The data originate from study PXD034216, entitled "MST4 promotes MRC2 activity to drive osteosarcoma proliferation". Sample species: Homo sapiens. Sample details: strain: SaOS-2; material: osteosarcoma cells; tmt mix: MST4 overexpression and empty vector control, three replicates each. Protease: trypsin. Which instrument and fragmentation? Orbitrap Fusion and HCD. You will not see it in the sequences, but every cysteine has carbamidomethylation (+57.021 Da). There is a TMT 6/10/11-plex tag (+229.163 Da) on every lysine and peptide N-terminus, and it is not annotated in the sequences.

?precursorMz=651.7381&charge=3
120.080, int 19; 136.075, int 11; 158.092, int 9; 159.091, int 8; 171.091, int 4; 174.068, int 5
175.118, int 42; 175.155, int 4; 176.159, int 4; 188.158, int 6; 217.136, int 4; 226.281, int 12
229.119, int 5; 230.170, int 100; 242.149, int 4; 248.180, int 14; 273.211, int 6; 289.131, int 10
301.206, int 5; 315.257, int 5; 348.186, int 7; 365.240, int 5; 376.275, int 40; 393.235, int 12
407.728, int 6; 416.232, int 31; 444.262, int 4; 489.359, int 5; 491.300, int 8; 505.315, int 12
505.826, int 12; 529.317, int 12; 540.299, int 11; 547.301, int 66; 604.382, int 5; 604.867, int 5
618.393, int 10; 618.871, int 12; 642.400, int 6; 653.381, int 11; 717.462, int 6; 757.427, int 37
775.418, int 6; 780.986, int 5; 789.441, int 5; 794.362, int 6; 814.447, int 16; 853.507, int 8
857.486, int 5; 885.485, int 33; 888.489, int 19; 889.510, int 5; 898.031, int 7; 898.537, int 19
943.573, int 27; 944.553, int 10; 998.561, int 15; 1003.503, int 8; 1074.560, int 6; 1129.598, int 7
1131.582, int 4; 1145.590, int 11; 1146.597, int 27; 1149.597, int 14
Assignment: YFLKPEVLQ[Deamidated]K [firm]
Modified residues: deamidation on Q9
Molecular formula: C86[13C]12H156N15[15N]3O22
Precursor mass error: -1.6 ppm
Bonds covered: 8 of 9
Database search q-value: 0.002
Protein: Neutral cholesterol ester hydrolase 1 (NCEH1, Q6PIU2)
Position in protein: 168-177
Protein's organism: Homo sapiens
Neutral mass: 1952.192 Da
Order not shown by the fragments: P5-E6
Peak identities:
120.080, int 19 (Imm-F); 136.075, int 11 (Imm-Y); 158.092, int 9 (none); 159.091, int 8 (none); 171.091, int 4 (none); 174.068, int 5 (none)
175.118, int 42 (none); 175.155, int 4 (none); 176.159, int 4 (none); 188.158, int 6 (none); 217.136, int 4 (none); 226.281, int 12 (none)
229.119, int 5 (none); 230.170, int 100 (tag ion); 242.149, int 4 (none); 248.180, int 14 (none); 273.211, int 6 (none); 289.131, int 10 (none)
301.206, int 5 (none); 315.257, int 5 (none); 348.186, int 7 (none); 365.240, int 5 (a(1)); 376.275, int 40 (y(1)); 393.235, int 12 (b(1))
407.728, int 6 (none); 416.232, int 31 (none); 444.262, int 4 (none); 489.359, int 5 (none); 491.300, int 8 (none); 505.315, int 12 (y(2))
505.826, int 12 (b(4)^2); 529.317, int 12 (none); 540.299, int 11 (b(2)); 547.301, int 66 (none); 604.382, int 5 (none); 604.867, int 5 (none)
618.393, int 10 (y(3)); 618.871, int 12 (b(6)^2); 642.400, int 6 (y(7)-17^2); 653.381, int 11 (b(3)); 717.462, int 6 (y(4)); 757.427, int 37 (none)
775.418, int 6 (none); 780.986, int 5 (y(9)^2); 789.441, int 5 (none); 794.362, int 6 (none); 814.447, int 16 (none); 853.507, int 8 (none)
857.486, int 5 (none); 885.485, int 33 (none); 888.489, int 19 (none); 889.510, int 5 (none); 898.031, int 7 (none); 898.537, int 19 (none)
943.573, int 27 (y(6)); 944.553, int 10 (none); 998.561, int 15 (none); 1003.503, int 8 (none); 1074.560, int 6 (none); 1129.598, int 7 (none)
1131.582, int 4 (none); 1145.590, int 11 (none); 1146.597, int 27 (none); 1149.597, int 14 (none)